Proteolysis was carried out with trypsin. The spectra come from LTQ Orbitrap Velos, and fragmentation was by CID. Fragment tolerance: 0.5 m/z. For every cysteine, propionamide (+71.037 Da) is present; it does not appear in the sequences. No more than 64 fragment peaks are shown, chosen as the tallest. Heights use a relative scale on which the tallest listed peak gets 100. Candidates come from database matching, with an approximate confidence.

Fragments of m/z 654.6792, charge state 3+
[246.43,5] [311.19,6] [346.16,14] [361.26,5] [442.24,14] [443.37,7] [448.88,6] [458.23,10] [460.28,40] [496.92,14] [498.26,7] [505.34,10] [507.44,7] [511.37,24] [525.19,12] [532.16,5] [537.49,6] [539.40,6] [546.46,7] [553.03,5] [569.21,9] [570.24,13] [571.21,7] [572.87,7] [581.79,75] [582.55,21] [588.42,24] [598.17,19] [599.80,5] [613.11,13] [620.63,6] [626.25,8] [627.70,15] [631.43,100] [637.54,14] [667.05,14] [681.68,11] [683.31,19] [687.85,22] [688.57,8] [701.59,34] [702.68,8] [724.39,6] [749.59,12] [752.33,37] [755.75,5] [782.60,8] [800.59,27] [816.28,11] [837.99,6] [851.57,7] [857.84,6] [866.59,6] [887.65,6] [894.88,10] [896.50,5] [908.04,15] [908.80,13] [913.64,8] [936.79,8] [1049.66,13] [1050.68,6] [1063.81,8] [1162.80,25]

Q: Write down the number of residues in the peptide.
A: 17 residues long.

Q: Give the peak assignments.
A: 346.16 -> y3 +PTE; 460.28 -> y4 +N; 588.42 -> y5 +Q; 701.59 -> y6 +I; 800.59 -> y7 +V; 913.64 -> y8 +I; 511.37 -> b5; 1049.66 -> b9; 1162.80 -> b10 +I; 581.79 -> b10(2+); 631.43 -> b11(2+) +V; 687.85 -> b12(2+) +I; 752.33 -> b13(2+) +Q; 857.84 -> b15(2+) +NP; 908.04 -> b16(2+) +T; 442.24 -> y4-H2O; 782.60 -> y7-H2O; 887.65 -> y15-H2O(2+); 702.68 -> y6 isotope; 1050.68 -> b9 isotope

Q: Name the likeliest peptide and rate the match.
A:
- VAPDKDYFLIVIQNPTE (prob. 99%)

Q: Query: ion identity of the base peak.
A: The ion at m/z 631.43 is b11(2+), corresponding to the first 11 residues (VAPDKDYFLIV), charge 2+.

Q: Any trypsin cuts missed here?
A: Yes: after K5 (1 in all).

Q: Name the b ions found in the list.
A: b5, b9, b10, b11, b12, b13, b15 and b16.